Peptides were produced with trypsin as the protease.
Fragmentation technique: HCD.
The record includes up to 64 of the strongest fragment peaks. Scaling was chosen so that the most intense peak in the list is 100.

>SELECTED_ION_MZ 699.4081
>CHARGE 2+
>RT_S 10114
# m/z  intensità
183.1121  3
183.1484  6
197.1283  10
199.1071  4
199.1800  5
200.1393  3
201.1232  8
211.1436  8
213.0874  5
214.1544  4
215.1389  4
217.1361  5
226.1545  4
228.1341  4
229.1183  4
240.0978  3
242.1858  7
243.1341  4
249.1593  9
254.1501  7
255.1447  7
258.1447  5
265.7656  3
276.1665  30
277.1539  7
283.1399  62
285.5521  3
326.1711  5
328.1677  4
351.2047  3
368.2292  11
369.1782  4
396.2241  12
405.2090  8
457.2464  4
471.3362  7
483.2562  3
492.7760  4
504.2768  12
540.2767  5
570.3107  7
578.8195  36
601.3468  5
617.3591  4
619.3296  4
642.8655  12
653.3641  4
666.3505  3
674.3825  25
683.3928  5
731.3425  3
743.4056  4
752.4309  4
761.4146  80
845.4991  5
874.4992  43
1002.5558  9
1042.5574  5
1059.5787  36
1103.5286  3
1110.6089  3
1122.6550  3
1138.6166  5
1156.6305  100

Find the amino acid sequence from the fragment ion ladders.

The precursor ion at m/z 699.4081 carries charge 2+, so its neutral mass is 1396.802 Da.

y series, read from the C-terminus, starting from water plus a proton (19.018):
y2 276.1665: +257.1487 = a gap that may be E + K, or R + T (this step gives no order)
y3 405.2090: +129.0425 = E
y4 504.2768: +99.0678 = V
y5 617.3591: +113.0823 = L/I
y6 674.3825: +57.0234 = G
y7 761.4146: +87.0321 = S
y8 874.4992: +113.0846 = L/I
y9 1002.5558: +128.0566 = Q
y10 1059.5787: +57.0229 = G
y11 1156.6305: +97.0518 = P
Last y ion to MH+: 241.18 = a gap that may be K + L/I (this step gives no order)

Series: b; read from: N-terminus; start: a proton (1.007):
b2 242.1858: +241.1785 = a gap that may be K + L/I (this step gives no order)
b 1122.6550: +880.4692 = a gap, not read here
Delta mass, final b ion to full peptide (MH+ minus water): 257.14 = a gap that may be E + K, or R + T (this step gives no order)

Result: [241.1785]PGQLSGLVE[257.1487], incomplete where a mass is shown. Read L as L or I.

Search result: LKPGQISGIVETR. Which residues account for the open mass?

241.1785 = LK (calculated 241.179)
257.1487 = TR (calculated 257.149)
The peptide's calculated mass is 1396.804 Da.

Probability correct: 0.99
Labelled peaks: 1156.6305 y11, 761.4146 y7, 283.1399 internal PGQ, 874.4992 y8, 578.8195 y11²⁺, 1059.5787 y10, 276.1665 y2, 674.3825 y6, 642.8655 y12²⁺, 396.2241 internal PGQI, 504.2768 y4, 1002.5558 y9, 201.1232 internal IS, 405.2090 y3, 570.3107 y11-NH3²⁺, 242.1858 b2, 1138.6166 y11-H2O, 540.2767 internal PGQISG, 258.1447 internal ISG, 1042.5574 y10-NH3, 743.4056 y7-H2O, 226.1545 internal KP, 229.1183 internal VE, 617.3591 y5, 492.7760 y9-H2O²⁺, 483.2562 internal PGQIS, 1122.6550 b11, 183.1121 internal IS-H2O